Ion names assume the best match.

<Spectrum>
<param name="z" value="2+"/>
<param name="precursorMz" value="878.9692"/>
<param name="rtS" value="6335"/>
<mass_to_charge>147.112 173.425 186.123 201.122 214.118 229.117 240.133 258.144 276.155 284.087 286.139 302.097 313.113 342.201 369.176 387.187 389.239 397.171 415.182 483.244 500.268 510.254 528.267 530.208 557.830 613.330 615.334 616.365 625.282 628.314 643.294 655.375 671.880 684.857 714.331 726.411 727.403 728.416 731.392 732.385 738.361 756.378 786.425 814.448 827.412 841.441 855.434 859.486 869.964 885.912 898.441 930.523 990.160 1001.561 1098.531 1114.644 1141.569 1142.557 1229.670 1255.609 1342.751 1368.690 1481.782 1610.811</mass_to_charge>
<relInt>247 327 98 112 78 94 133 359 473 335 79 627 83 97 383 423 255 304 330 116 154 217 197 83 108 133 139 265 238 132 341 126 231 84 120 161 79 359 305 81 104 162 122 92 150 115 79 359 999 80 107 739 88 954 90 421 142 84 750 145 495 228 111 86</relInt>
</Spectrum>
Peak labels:
| m/z | ion |
|---|---|
| 147.112 | y1 +K |
| 276.155 | y2 +E |
| 389.239 | y3 +I |
| 616.365 | y5 +NI |
| 731.392 | y6 +D |
| 859.486 | y7 +K |
| 930.523 | y8 +A |
| 1001.561 | y9 +A |
| 1114.644 | y10 +L |
| 557.830 | y10++ |
| 1229.670 | y11 +D |
| 615.334 | y11++ |
| 1342.751 | y12 +L |
| 671.880 | y12++ |
| 728.416 | y13++ +I |
| 814.448 | y15++ +GD |
| 302.097 | b3 +EGD |
| 415.182 | b4 +I |
| 528.267 | b5 +L |
| 643.294 | b6 +D |
| 756.378 | b7 +L |
| 827.412 | b8 +A |
| 898.441 | b9 +A |
| 1141.569 | b11 +KD |
| 1255.609 | b12 +N |
| 628.314 | b12++ |
| 1368.690 | b13 +I |
| 684.857 | b13++ |
| 1481.782 | b14 +I |
| 1610.811 | b15 +E |
| 258.144 | y2-H2O |
| 284.087 | b3-H2O |
| 397.171 | b4-H2O |
| 510.254 | b5-H2O |
| 625.282 | b6-H2O |
| 738.361 | b7-H2O |
| 732.385 | b14-H2O++ |
| 387.187 | a4 |
| 500.268 | a5 |
| 869.964 | precursor-H2O++ |
| 201.122 | int DI-CO |
| 229.117 | int DI |
| 286.139 | int GDI |
| 342.201 | int DIL |
Leading candidate: EGDILDLAAKDNIIEK [0.99]
Modifications: none
Molecular formula: C76H129N19O28
Theoretical neutral mass: 1755.9254 Da
Share of listed intensity explained: 83%
Protein match: Protein RecA (recA, C0CZ21)
Taxon: [Clostridium] asparagiforme
Precursor neutral mass: 1755.924 Da
Residues the ladder does not order: G2-D3

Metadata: Conditions of this sample: material: cell lysate; treatment: vehicle (DMSO); time: 4 h. Digestion protease: trypsin. Data acquired on Orbitrap Fusion.